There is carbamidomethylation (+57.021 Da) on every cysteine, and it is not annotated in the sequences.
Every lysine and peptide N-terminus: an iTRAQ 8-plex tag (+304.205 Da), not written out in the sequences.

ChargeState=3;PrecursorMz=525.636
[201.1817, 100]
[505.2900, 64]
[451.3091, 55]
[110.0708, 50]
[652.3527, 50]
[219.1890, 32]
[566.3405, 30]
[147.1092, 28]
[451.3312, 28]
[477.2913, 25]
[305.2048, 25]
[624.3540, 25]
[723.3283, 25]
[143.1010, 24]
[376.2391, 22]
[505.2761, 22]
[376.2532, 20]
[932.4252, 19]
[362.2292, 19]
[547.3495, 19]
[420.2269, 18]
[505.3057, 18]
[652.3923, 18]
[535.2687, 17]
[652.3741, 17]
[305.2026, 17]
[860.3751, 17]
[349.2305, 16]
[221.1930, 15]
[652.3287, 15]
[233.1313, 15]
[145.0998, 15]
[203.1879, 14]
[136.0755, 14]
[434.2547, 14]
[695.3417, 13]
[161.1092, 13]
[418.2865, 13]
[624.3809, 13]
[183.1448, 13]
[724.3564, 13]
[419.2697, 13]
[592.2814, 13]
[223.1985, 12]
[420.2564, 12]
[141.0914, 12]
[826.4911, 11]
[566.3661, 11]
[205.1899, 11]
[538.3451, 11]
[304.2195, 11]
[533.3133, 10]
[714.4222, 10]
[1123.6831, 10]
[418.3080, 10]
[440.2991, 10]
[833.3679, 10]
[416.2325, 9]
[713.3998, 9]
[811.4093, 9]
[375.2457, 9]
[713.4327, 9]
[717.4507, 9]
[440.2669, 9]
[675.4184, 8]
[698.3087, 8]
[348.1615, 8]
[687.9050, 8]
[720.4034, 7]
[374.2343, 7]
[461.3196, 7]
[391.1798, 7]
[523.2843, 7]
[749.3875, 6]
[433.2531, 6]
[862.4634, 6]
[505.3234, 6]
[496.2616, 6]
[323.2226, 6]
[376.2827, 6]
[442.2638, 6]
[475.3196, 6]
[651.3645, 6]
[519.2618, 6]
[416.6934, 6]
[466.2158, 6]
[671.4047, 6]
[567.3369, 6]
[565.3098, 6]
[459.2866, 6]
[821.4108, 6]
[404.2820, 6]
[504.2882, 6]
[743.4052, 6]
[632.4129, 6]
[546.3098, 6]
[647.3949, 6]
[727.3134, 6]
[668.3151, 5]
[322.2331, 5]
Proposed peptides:
  AEFPIFDK - secure
Elemental formula: C61[13C]14H115N15[15N]2O19
Calculated mass: 1573.8966 Da
Cleavages seen: 7 of 7
Precursor neutral mass: 1573.886 Da
Order taken from the database: none
Ion assignments: 451.31 is y(1); 566.34 is y(2); 713.40 is y(3); 826.49 is y(4); 376.25 is b(1); 505.29 is b(2); 652.35 is b(3); 477.29 is a(2); 624.35 is a(3)

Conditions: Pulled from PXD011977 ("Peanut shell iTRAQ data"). Sample species: Arachis hypogaea. Conditions of this sample: run type: fraction series; material: shell; extract: high-pH reversed-phase peptide fraction; itraq channels: mixed treatment conditions. enzyme=trypsin. MS instrument: TripleTOF 5600.